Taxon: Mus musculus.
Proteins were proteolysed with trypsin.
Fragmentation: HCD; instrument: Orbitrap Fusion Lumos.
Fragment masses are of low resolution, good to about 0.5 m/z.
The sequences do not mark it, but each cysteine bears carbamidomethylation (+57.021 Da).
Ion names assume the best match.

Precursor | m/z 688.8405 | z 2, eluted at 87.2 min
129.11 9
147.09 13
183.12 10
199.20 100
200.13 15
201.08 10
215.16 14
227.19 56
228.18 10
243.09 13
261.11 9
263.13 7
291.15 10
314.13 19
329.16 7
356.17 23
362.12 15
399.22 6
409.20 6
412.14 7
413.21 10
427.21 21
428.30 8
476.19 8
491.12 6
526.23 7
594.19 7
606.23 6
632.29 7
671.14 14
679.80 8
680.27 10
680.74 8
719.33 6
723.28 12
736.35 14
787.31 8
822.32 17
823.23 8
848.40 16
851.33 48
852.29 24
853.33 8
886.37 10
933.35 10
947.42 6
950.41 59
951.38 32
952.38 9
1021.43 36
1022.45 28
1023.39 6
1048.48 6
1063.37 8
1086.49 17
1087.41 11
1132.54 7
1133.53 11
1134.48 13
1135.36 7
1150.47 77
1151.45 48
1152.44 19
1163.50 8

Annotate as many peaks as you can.
y8 (950.41), y8 iso1 (951.38), b4 (427.21), b3 (314.13), y7 (822.32), y6++ (362.12), a2 (215.16), y1 (147.09), b2 (243.09), y10 (1134.48), y6 (723.28), y8-NH3 (933.35), y1-H2O (129.11), b4 iso1 (428.30), y7 iso1 (823.23), y9 (1063.37), precursor-H2O++ (679.80), y8++ (476.19), y5 (594.19), y7++ (412.14), y10 iso1 (1135.36), b4-H2O (409.20), a4 (399.22)

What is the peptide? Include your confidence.
* ELALQVEAECSK | high

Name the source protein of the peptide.
RNA helicase (Ddx43, D3Z6P9), residues 325 to 336.

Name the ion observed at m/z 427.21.
The signal at m/z 427.21 is annotated b4: the first 4 residues (ELAL), charge 1+.

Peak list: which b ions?
b2, b3 and b4.